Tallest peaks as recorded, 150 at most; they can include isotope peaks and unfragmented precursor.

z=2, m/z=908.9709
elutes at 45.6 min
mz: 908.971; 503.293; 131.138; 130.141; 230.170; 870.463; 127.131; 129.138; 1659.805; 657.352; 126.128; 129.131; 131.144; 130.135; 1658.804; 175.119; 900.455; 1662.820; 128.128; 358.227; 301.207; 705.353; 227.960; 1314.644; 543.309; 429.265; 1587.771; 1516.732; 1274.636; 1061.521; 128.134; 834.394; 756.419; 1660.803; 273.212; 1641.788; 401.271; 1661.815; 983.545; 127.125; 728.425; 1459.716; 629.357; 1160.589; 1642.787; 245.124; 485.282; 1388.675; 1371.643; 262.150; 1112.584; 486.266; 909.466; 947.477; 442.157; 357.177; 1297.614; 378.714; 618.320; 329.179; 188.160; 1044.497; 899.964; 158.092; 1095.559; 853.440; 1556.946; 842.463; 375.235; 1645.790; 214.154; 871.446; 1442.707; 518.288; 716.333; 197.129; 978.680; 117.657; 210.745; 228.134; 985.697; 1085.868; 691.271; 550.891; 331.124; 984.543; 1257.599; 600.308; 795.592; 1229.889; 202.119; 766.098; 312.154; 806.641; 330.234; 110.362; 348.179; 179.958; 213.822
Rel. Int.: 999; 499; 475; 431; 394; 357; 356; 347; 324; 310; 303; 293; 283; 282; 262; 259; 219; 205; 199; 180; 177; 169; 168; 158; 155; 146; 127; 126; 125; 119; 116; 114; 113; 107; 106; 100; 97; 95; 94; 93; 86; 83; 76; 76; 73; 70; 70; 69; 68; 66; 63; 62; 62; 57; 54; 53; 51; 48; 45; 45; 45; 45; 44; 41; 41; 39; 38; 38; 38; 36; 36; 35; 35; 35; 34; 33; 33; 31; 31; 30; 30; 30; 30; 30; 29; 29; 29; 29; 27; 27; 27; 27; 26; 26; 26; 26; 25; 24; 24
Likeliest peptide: (+229.16)-AGANNVNIESDQISR (confidence 0.99)
Theoretical neutral mass: 1815.9278 Da; Bond coverage: 14 of 14; Protein: Serine/threonine-protein kinase polo (polo, P52304); Protein positions: 474-488; Precursor neutral mass: 1815.927 Da; Order not fixed by the main ion series: none
Annotation: 175.119 = y1+, 262.150 = y2+, 375.235 = y3+, 503.293 = y4+, 618.320 = y5+, 705.353 = y6+, 834.394 = y7+, 947.477 = y8+, 1061.521 = y9+, 1160.589 = y10+, 1274.636 = y11+, 1388.675 = y12+, 1459.716 = y13+, 1516.732 = y14+, 301.207 = b1+, 358.227 = b2+, 429.265 = b3+, 543.309 = b4+, 657.352 = b5+, 756.419 = b6+, 870.463 = b7+, 983.545 = b8+, 1112.584 = b9+, 1314.644 = b11+, 1442.707 = b12+, 158.092 = y1-NH3+, 245.124 = y2-NH3+, 485.282 = y4-H2O+, 486.266 = y4-NH3+, 600.308 = y5-H2O+, 1044.497 = y9-NH3+, 1257.599 = y11-NH3+, 1371.643 = y12-NH3+, 853.440 = b7-NH3+, 1095.559 = b9-NH3+, 1297.614 = b11-NH3+, 273.212 = a1+, 330.234 = a2+, 401.271 = a3+, 629.357 = a5+, 728.425 = a6+, 842.463 = a7+, 899.964 = parent-H2O++, 900.455 = parent-NH3++, 908.971 = parent++, 228.134 = int. NI, 329.179 = int. QIS, 331.124 = int. SDQ, 357.177 = int. NIE, 230.170 = whole tag, 126.128 = reporter, 127.125 = reporter, 127.131 = reporter, 128.128 = reporter, 128.134 = reporter, 129.131 = reporter, 129.138 = reporter, 130.135 = reporter, 130.141 = reporter, 131.138 = reporter, 131.144 = reporter, 909.466 = parent++ isotope, 984.543 = b8+ isotope

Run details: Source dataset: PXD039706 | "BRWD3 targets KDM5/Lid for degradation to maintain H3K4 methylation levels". Species of origin: Drosophila melanogaster. Proteolysis was carried out with trypsin. MS2 spectra: HCD, acquired on Orbitrap Fusion.